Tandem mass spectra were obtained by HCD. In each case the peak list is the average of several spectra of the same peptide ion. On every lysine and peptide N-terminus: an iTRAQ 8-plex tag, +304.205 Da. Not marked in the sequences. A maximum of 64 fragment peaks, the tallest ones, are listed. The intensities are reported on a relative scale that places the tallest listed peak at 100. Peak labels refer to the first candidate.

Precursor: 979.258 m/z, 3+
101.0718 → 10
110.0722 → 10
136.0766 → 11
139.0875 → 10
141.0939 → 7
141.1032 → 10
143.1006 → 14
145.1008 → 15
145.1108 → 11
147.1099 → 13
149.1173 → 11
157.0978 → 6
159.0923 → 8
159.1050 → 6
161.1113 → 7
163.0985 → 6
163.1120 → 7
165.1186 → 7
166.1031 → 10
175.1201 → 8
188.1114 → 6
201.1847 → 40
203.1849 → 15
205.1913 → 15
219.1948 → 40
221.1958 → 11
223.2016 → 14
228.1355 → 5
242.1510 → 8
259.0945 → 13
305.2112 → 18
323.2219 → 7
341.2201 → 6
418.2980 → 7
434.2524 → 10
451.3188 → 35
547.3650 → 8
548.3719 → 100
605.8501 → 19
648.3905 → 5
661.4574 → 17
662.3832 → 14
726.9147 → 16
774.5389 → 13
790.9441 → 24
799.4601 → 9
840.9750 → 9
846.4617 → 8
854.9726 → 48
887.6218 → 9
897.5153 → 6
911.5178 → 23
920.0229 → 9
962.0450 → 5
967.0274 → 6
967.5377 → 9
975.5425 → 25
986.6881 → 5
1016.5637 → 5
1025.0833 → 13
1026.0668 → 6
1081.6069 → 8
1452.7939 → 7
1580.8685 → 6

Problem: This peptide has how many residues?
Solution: Number of residues: 17.

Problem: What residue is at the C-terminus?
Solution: Lysine, i.e. K.

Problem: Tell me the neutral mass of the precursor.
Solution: 2934.752 Da, i.e. (m/z − 1.00728) × 3.

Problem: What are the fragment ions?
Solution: 451.3188 -> y(1), 548.3719 -> y(2), 661.4574 -> y(3), 774.5389 -> y(4), 887.6218 -> y(5), 986.6881 -> y(6), 434.2524 -> b(1), 605.8501 -> b(5)(2+), 662.3832 -> b(6)(2+), 1452.7939 -> b(7), 726.9147 -> b(7)(2+), 1580.8685 -> b(8), 790.9441 -> b(8)(2+), 854.9726 -> b(9)(2+), 911.5178 -> b(10)(2+), 975.5425 -> b(11)(2+), 1025.0833 -> b(12)(2+), 1081.6069 -> b(13)(2+), 846.4617 -> b(9)-17(2+), 967.0274 -> b(11)-17(2+), 1016.5637 -> b(12)-17(2+), 228.1355 -> internal QV, 242.1510 -> internal QL, 341.2201 -> internal LQV, 101.0718 -> imm Q, 305.2112 -> intact tag, 967.5377 -> b(11)-17(2+)+i

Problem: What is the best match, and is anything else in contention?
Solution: EKSEQLEQQLQVLLLPK
Certainty: 99%

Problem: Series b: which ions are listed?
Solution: b1, b5, b6, b7, b8, b9, b10, b11, b12 and b13.